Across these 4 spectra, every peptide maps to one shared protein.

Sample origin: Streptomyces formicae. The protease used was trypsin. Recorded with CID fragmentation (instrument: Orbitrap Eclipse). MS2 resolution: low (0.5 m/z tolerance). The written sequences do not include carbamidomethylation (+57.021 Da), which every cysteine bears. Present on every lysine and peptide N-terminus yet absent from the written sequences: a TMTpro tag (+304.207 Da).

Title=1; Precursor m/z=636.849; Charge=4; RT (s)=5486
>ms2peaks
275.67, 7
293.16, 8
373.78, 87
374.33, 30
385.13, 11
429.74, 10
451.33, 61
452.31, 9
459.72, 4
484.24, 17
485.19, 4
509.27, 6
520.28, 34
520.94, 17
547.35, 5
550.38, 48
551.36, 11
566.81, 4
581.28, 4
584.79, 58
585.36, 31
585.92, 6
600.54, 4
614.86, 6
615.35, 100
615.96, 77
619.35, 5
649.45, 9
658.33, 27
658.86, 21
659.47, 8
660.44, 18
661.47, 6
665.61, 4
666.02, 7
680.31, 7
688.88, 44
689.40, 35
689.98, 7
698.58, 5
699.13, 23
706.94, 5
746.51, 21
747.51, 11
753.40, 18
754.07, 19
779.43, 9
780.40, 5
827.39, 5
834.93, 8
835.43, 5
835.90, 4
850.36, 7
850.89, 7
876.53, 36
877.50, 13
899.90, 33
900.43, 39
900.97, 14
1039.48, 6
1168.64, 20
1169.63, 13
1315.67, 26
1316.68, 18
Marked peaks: [(451.33, "y1"), (550.38, "y2"), (275.67, "y2²⁺"), (649.45, "y3"), (746.51, "y4"), (373.78, "y4²⁺"), (566.81, "y8²⁺"), (615.35, "y9²⁺"), (688.88, "y10²⁺"), (753.40, "y11²⁺"), (834.93, "y12²⁺"), (547.35, "b2"), (660.44, "b3"), (876.53, "b5"), (1039.48, "b6"), (520.28, "b6²⁺"), (1168.64, "b7"), (584.79, "b7²⁺"), (1315.67, "b8"), (658.33, "b8²⁺"), (706.94, "b9²⁺"), (850.36, "b12²⁺"), (900.43, "b13²⁺"), (452.31, "y1+i"), (551.36, "y2+i"), (661.47, "b3+i"), (877.50, "b5+i"), (1169.63, "b7+i"), (1316.68, "b8+i")]
Peptide call: ELLSEYEFPGDDVPVVK, probability 99%

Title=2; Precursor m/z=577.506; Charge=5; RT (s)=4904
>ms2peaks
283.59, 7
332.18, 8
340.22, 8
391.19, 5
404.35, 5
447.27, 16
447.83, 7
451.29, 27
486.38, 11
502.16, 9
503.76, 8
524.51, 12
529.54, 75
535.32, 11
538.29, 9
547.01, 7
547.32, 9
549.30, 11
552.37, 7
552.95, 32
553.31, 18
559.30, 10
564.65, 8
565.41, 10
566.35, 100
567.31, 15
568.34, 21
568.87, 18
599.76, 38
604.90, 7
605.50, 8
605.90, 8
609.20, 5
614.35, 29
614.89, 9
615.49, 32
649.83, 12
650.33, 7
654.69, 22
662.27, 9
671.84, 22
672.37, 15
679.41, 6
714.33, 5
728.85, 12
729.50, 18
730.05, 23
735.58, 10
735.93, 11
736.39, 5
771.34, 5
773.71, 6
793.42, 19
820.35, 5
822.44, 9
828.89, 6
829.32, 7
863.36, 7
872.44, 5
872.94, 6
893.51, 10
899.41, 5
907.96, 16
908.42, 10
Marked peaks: [(451.29, "y1"), (566.35, "y2"), (679.41, "y3"), (340.22, "y3²⁺"), (535.32, "y6²⁺"), (614.35, "y8²⁺"), (714.33, "y10²⁺"), (771.34, "y11²⁺"), (615.49, "b8²⁺"), (671.84, "b9²⁺"), (728.85, "b10²⁺"), (793.42, "b11²⁺"), (828.89, "b12²⁺"), (872.44, "b13²⁺"), (907.96, "b14²⁺"), (549.30, "y2-NH3"), (822.44, "b5-H2O"), (567.31, "y2+i")]
Peptide call: VLHDAYPELNEASAFDQIDK, probability 99%

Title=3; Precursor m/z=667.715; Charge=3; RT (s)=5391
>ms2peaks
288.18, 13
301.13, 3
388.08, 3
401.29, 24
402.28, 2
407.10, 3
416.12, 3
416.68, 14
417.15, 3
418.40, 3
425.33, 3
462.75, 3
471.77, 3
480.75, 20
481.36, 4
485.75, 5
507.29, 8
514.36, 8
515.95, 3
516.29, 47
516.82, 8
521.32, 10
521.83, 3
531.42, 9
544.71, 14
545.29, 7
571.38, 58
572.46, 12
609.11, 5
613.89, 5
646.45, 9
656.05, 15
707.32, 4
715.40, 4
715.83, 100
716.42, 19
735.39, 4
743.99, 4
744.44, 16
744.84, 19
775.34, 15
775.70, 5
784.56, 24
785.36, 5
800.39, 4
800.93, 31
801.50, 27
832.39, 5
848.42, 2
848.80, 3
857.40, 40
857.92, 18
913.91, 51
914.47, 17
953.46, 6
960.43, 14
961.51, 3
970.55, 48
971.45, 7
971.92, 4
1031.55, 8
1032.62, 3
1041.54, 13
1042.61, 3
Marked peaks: [(288.18, "y2"), (401.29, "y3"), (514.36, "y4"), (571.38, "y5"), (784.56, "y7"), (970.55, "y9"), (485.75, "y9²⁺"), (1041.54, "y10"), (521.32, "y10²⁺"), (613.89, "y12²⁺"), (418.40, "b1"), (531.42, "b2"), (646.45, "b3"), (775.34, "b4"), (832.39, "b5"), (416.68, "b5²⁺"), (960.43, "b6"), (480.75, "b6²⁺"), (1031.55, "b7"), (516.29, "b7²⁺"), (544.71, "b8²⁺"), (715.83, "b11²⁺"), (744.84, "b12²⁺"), (800.93, "b13²⁺"), (857.40, "b14²⁺"), (913.91, "b15²⁺"), (402.28, "y3+i"), (572.46, "y5+i"), (785.36, "y7+i"), (961.51, "b6+i"), (971.45, "y9+i"), (1032.62, "b7+i"), (1042.61, "y10+i")]
Peptide call: LLDEGQAGENVGLLLR, probability 99%

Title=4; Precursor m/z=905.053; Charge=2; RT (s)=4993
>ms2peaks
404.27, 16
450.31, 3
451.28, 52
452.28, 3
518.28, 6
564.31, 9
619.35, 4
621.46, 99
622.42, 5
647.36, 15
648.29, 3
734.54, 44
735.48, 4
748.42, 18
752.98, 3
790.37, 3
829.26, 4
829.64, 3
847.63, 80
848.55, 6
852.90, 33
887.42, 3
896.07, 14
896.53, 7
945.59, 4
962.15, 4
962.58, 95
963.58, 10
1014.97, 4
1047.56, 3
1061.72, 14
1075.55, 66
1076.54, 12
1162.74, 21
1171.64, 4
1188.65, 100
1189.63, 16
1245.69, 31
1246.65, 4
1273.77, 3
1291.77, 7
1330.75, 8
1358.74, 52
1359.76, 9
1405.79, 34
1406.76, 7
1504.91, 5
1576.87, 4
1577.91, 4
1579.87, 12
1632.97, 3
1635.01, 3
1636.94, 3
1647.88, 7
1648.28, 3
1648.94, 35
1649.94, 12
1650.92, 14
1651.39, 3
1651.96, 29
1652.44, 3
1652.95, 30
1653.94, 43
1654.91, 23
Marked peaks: [(451.28, "y1"), (564.31, "y2"), (621.46, "y3"), (734.54, "y4"), (847.63, "y5"), (962.58, "y6"), (1061.72, "y7"), (1162.74, "y8"), (1291.77, "y9"), (1405.79, "y10"), (404.27, "b1"), (518.28, "b2"), (647.36, "b3"), (748.42, "b4"), (1075.55, "b7"), (1188.65, "b8"), (1245.69, "b9"), (1358.74, "b10"), (1273.77, "y9-H2O"), (1171.64, "b8-NH3"), (619.35, "a3"), (1047.56, "a7"), (1330.75, "a10"), (896.07, "precursor-H2O²⁺"), (452.28, "y1+i"), (622.42, "y3+i"), (648.29, "b3+i"), (735.48, "y4+i"), (848.55, "y5+i"), (963.58, "y6+i"), (1076.54, "b7+i"), (1189.63, "b8+i"), (1246.65, "b9+i"), (1359.76, "b10+i"), (1406.76, "y10+i")]
Peptide call: VNETVDIIGIK, probability 99%

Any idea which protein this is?
Elongation factor Tu (tuf, A0A291QDM5).

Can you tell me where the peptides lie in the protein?
VLHDAYPELNEASAFDQIDK (35-54), ELLSEYEFPGDDVPVVK (158-174), VNETVDIIGIK (241-251), LLDEGQAGENVGLLLR (268-283).

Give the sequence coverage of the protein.
covered=64; length=397 residues; coverage=16%